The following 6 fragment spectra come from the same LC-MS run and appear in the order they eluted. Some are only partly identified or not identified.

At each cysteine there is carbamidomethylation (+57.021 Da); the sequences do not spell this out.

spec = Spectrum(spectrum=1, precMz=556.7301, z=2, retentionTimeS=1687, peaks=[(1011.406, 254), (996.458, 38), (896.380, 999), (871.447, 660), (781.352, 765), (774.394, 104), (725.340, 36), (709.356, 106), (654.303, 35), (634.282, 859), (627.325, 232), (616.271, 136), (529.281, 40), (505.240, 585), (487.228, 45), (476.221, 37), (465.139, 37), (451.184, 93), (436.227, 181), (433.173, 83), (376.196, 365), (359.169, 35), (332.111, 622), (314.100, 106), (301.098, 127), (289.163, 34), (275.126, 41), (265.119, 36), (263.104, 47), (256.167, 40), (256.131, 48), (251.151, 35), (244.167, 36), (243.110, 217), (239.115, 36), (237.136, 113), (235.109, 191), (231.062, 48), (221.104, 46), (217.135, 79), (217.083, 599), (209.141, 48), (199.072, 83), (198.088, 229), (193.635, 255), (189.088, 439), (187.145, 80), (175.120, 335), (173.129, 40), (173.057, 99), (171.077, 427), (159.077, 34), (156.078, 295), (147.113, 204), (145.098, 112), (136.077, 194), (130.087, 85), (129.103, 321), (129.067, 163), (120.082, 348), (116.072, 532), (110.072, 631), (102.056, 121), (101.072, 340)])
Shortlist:
#1 TDDFEESNR (firm, 99%)
Identified fragments:
ion	m/z
y7	896.380
y5	634.282
y6	781.352
b3	332.111
b2	217.083
y4	505.240
a2	189.088
y3	376.196
immonium F	120.082
y1	175.120
y8	1011.406
DF-CO internal	235.109
y5-H2O	616.271
immonium E	102.056
b3-H2O	314.100
b2-H2O	199.072
DD internal	231.062
DF internal	263.104
y4-H2O	487.228
y3-NH3	359.169
y2	289.163

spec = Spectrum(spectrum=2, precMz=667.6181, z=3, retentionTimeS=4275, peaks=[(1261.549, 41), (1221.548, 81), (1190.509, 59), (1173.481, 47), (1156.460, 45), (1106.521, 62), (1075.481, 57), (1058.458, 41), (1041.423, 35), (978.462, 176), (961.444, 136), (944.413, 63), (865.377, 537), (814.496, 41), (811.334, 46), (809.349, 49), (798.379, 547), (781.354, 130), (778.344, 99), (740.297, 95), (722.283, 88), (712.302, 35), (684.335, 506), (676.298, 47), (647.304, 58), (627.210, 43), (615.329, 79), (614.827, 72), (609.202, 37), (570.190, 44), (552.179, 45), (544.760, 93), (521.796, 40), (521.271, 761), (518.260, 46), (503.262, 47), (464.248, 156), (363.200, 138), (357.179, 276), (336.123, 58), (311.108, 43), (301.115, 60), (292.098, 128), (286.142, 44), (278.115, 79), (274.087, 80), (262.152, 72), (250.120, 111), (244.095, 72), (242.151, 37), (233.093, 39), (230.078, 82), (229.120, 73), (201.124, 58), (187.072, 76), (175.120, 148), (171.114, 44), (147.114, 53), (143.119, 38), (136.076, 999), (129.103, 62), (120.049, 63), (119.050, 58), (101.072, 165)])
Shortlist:
#1 GSM(ox)YDGLADNYNYGTTSR (firm, 99%)
Identified fragments:
ion	m/z
immonium Y	136.076
y5	521.271
y7	798.379
y6	684.335
DGLA internal	357.179
y4	464.248
y1	175.120
y3	363.200
y8	961.444
y7-NH3	781.354
b3	292.098
NY-CO internal	250.120
b7	740.297
b7-H2O	722.283
DN internal	230.078
b3-H2O	274.087
NY internal	278.115
AD internal	187.072
y2	262.152
y8-NH3	944.413
ADN internal	301.115
y10	1190.509
YDG internal	336.123
y9	1075.481
b7-CH4SO	676.298
y5-H2O	503.262
y10-NH3	1173.481
b8	811.334
b5-H2O	552.179
GL internal	171.114
b5	570.190
DGL internal	286.142
b6	627.210
M(ox)Y internal	311.108
y11	1261.549
y9-NH3	1058.458
GL-CO internal	143.119
b6-H2O	609.202
GLA internal	242.151
a7	712.302

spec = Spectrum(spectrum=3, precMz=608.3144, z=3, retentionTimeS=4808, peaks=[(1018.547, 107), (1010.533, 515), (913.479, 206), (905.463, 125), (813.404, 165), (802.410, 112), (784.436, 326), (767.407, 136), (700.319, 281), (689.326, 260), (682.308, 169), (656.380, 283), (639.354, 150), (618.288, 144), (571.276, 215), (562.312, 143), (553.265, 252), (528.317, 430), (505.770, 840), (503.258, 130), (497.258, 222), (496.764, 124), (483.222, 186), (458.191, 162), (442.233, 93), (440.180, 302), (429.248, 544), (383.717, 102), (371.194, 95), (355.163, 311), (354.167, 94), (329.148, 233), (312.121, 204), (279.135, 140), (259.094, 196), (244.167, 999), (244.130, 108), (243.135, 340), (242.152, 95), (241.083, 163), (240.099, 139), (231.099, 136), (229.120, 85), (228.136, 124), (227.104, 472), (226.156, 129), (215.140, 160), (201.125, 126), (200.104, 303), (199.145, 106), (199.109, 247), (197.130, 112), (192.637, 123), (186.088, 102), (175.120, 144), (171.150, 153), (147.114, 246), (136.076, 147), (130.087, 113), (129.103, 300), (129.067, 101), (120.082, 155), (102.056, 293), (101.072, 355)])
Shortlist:
#1 QEAQ(deam)LELPEQQVGQPK (fair, 75%)
#2 Q(deam)EAQLELPEQQVGQPK (speculative, 25%)
Localization is not certain.
Identified fragments for the leading candidate:
ion	m/z
y2	244.167
y9^2	505.770
y4	429.248
y9	1010.533
PE internal	227.104
y5	528.317
a1	101.072
Q(deam)L internal	243.135
y7	784.436
PEQ internal	355.163
b4-H2O	440.180
y1-H2O	129.103
immonium E	102.056
y6	656.380
b6	700.319
b5-H2O	553.265
PE-CO internal	199.109
y1	147.114
b3	329.148
y9-NH3^2	497.258
b5	571.276
y8	913.479
b3-NH3	312.121
PEQQ internal	483.222
b6-H2O	682.308
b7	813.404
b2-NH3	241.083
b4	458.191
Q(deam)L-CO internal	215.140
y6-NH3	639.354
y10^2	562.312
b2-H2O	240.099
y7-NH3	767.407
y2-H2O	226.156
QV internal	228.136
y9-H2O^2	496.764
y1-NH3	130.087
GQ internal	186.088

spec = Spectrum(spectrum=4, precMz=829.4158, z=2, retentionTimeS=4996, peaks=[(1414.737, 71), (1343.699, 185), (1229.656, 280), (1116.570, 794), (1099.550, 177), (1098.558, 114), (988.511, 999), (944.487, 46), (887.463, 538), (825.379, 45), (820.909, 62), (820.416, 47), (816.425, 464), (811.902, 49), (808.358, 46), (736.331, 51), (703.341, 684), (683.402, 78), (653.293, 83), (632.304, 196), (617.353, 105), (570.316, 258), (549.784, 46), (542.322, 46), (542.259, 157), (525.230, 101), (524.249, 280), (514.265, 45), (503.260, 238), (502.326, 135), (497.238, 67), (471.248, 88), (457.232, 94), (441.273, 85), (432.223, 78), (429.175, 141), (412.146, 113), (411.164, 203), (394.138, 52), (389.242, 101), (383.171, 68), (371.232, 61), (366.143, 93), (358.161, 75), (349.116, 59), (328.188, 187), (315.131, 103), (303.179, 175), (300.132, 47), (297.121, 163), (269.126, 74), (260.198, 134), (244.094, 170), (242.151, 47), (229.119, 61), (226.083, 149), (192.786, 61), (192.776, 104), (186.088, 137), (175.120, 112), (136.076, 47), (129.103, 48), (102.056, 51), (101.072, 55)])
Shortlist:
#1 Q(deam)NANLQTAIAEAEQR (tentative, 60%)
#2 QN(deam)ANLQTAIAEAEQR (tentative, 40%)
Localization is not certain.
Identified fragments for the leading candidate:
ion	m/z
y9	988.511
y10	1116.570
y6	703.341
y8	887.463
y7	816.425
b5-H2O	524.249
y11	1229.656
y4	503.260
b4-H2O	411.164
y5	632.304
y12	1343.699
y10-NH3	1099.550
y2	303.179
b2	244.094
b3-H2O	297.121
b5	542.259
b2-H2O	226.083
b4	429.175
NA internal	186.088
y10-H2O	1098.558
b4-NH3	412.146
y1	175.120
b3	315.131
b5-NH3	525.230
b6-NH3	653.293
y3	432.223
y13	1414.737
prec-NH3^2	820.909
immonium Q	101.072
a1	102.056
NAN internal	300.132
prec-H2O^2	820.416
LQ internal	242.151
y10-H2O^2	549.784
a5	514.265
b8-NH3	825.379

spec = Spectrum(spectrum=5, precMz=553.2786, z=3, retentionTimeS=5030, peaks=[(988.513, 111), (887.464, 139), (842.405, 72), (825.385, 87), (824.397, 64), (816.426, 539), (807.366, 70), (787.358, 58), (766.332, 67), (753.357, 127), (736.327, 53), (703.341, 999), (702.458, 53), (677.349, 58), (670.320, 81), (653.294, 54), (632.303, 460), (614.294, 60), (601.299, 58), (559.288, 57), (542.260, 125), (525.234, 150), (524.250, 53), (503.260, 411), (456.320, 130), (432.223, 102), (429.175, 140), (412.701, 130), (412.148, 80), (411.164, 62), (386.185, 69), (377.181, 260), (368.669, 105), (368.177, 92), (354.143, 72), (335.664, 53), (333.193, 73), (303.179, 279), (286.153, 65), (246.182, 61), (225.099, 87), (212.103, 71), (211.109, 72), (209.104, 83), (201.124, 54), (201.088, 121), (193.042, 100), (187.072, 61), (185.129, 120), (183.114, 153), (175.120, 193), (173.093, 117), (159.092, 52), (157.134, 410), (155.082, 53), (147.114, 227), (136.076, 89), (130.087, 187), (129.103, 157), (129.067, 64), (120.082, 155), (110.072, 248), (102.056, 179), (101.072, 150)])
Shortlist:
#1 QNAN(deam)LQTAIAEAEQR (fair, 75%)
#2 QN(deam)ANLQTAIAEAEQR (speculative, 20%)
Localization is not certain.
Identified fragments for the leading candidate:
ion	m/z
y6	703.341
y7	816.426
y5	632.303
y4	503.260
AI-CO internal	157.134
y2	303.179
y1	175.120
immonium E	102.056
b5-NH3	525.234
a1	101.072
b4	429.175
y8	887.464
b7-H2O	753.357
b5	542.260
AE internal	201.088
AI internal	185.129
TA internal	173.093
y9	988.513
y3	432.223
b8-NH3	825.385
b2-H2O	225.099
b6	670.320
b4-NH3	412.148
b8	842.405
a3	286.153
b8-H2O	824.397
b4-H2O	411.164
AN(deam) internal	187.072
y5-H2O	614.294
b6-NH3	653.294
b5-H2O	524.250
TA-H2O internal	155.082

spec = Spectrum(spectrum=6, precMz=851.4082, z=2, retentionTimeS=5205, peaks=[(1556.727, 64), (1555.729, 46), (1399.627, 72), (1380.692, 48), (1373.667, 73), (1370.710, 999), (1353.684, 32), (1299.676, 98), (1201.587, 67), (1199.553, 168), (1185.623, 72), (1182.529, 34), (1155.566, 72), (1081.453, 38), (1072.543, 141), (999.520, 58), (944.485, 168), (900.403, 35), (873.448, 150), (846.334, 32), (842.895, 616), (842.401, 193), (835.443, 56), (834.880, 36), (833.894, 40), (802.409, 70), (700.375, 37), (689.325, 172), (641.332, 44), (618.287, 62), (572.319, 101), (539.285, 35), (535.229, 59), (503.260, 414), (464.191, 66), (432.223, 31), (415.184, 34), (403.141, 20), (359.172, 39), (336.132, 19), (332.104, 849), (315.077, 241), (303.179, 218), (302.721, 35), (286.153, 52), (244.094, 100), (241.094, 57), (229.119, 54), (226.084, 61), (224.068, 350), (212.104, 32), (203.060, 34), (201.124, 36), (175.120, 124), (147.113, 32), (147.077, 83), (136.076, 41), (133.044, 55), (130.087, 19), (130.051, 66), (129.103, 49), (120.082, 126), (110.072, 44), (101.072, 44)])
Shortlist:
#1 (carb)-QCANLQAAIADAEQR (firm, 99%)
Identified fragments:
ion	m/z
y13	1370.710
b2	332.104
prec-NH3^2	842.895
y4	503.260
b2-NH3	315.077
y2	303.179
prec-H2O^2	842.401
y6	689.325
y9	944.485
b11	1199.553
y8	873.448
y10	1072.543
y1	175.120
y12	1299.676
y11	1185.623
b13	1399.627
y7	802.409
y5	618.287
immonium C(cam)	133.044
y2-NH3	286.153
y12-H2O^2	641.332
immonium Q	101.072
b8	900.403
b11-NH3	1182.529
y13-NH3	1353.684
y3	432.223
b3	403.141

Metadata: Taxon: Homo sapiens. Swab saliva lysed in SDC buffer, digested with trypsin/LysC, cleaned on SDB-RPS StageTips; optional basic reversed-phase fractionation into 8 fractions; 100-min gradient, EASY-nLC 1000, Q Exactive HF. Sample details: material: saliva; clinical group: healthy; fraction: 1. The protease used was trypsin. Spectra were acquired by HCD fragmentation.